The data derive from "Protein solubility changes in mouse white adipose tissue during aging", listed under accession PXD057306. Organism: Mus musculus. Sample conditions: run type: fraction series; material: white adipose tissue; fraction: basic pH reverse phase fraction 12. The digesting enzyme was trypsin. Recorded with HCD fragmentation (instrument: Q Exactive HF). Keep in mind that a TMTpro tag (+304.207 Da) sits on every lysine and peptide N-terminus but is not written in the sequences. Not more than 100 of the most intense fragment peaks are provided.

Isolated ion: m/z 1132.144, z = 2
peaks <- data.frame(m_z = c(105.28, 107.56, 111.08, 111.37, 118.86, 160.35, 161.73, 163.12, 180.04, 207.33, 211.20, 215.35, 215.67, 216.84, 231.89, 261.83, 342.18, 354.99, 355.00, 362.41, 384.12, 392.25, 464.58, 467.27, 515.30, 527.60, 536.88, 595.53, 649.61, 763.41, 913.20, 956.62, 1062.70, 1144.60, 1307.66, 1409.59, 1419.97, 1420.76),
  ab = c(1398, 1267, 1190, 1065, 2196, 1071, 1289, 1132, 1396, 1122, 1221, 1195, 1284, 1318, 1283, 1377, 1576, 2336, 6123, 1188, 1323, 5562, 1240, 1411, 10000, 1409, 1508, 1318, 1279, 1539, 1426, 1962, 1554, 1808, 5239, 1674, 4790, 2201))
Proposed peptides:
- SPQLLIYAATSLADGVPSR (0.90)
Modifications: only the fixed ones
Bonds covered: 5 of 18
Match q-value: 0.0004
From protein: Immunoglobulin kappa variable 12-98 (Igkv12-98, A0A0G2JGF9)
Protein positions: 63-81
Species: Mus musculus
Neutral mass: 2262.273 Da
Order not shown by the fragments: P2-L5, A8-D14, G15-R19
Explained peaks: {"515.30": "y5", "1144.60": "y12", "1307.66": "y13", "1420.76": "y14", "392.25": "b1", "956.62": "b6", "342.18": "y3-17"}